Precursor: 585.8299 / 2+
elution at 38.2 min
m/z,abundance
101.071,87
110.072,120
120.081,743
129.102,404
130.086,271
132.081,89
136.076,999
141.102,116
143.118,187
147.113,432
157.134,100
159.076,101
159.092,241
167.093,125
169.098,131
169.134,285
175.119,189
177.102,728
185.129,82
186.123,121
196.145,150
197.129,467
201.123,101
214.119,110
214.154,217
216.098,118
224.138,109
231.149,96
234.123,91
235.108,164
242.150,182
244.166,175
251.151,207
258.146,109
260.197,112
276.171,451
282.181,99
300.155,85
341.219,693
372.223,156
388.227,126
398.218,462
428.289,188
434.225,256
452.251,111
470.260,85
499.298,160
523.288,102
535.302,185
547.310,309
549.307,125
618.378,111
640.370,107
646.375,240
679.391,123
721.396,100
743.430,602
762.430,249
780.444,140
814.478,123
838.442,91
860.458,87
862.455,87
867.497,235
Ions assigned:
147.113 y1 +K
244.166 y2 +P
341.219 y3 +P
470.260 y4 +E
640.370 y6 +GI
867.497 y8 +NL
129.102 y1-H2O
130.086 y1-NH3
452.251 y4-H2O
177.102 a1
276.171 a2
300.155 internal GIE
120.081 Imm-F
Sequence: (+57.02)-FVNLGIEPPK
Confidence: likely
Competing matches: none found
Neutral mass: 1169.645 Da

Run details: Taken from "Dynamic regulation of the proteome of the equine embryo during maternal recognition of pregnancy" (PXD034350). Organism(s): Equus caballus. The sample: material: embryo (conceptus). Proteins were digested with trypsin. Acquisition details: instrument Q Exactive HF, fragmentation HCD.